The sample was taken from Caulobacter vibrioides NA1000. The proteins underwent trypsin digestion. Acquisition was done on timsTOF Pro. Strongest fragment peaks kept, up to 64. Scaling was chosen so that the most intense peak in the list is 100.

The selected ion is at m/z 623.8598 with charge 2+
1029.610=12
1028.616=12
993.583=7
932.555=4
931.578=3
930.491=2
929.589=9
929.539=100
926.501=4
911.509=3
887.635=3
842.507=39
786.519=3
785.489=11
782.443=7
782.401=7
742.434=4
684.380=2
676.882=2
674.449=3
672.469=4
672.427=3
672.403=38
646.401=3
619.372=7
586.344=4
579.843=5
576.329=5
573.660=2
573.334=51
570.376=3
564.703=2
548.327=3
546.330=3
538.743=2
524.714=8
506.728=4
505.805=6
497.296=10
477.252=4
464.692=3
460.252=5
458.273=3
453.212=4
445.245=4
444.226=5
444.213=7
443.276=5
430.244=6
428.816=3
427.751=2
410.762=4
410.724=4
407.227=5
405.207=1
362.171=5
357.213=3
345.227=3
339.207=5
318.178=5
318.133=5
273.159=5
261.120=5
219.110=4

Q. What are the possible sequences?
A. AFVSGLVLDGLR (confidence 99%)

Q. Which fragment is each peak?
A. y3 (345.227); y4 (460.252); y5 (573.334); y6 (672.403); y7 (785.489); y8 (842.507); y9 (929.539); y10 (1028.616); b2 (219.110); b3 (318.178); b4 (405.207); y10-H2O^2+ (505.805); b5-H2O (444.226); VSGL internal (357.213); y10 M+1 (1029.610)

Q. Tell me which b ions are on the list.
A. b2, b3 and b4.

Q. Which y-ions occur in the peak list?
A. y3, y4, y5, y6, y7, y8, y9 and y10.

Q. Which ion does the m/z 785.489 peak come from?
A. For m/z 785.489, the assignment is y7: the last 7 residues (LVLDGLR), charge 1+.